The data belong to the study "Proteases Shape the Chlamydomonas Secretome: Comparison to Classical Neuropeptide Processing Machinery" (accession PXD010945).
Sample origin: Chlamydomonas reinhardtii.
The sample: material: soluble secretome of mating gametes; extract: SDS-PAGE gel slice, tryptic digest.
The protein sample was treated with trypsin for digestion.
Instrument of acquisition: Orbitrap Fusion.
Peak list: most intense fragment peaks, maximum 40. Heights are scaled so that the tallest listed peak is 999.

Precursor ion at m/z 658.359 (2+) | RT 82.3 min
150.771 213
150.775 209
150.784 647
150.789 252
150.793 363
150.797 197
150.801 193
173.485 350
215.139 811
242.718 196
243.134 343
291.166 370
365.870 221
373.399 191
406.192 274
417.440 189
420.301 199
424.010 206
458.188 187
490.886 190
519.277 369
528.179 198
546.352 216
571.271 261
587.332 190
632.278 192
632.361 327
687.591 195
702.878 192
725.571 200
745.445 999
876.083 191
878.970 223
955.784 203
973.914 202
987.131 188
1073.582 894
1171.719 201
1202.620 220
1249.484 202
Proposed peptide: IEDNVLLLDGSK
How sure: 0.99
Modified residues: none
Molecular formula: C57H98N14O21
Monoisotopic mass: 1314.7031 Da
Source protein: Aminopeptidase P N-terminal domain-containing protein (CHLRE_02g083065v5, A0A2K3E0M0)
Location: 498-509
Organism: Chlamydomonas reinhardtii
Ions assigned: 291.166 y3 | 406.192 y4 | 519.277 y5 | 632.361 y6 | 745.445 y7 | 1073.582 y10 | 1202.620 y11 | 243.134 b2 | 571.271 b5 | 215.139 a2 | 458.188 int. EDNV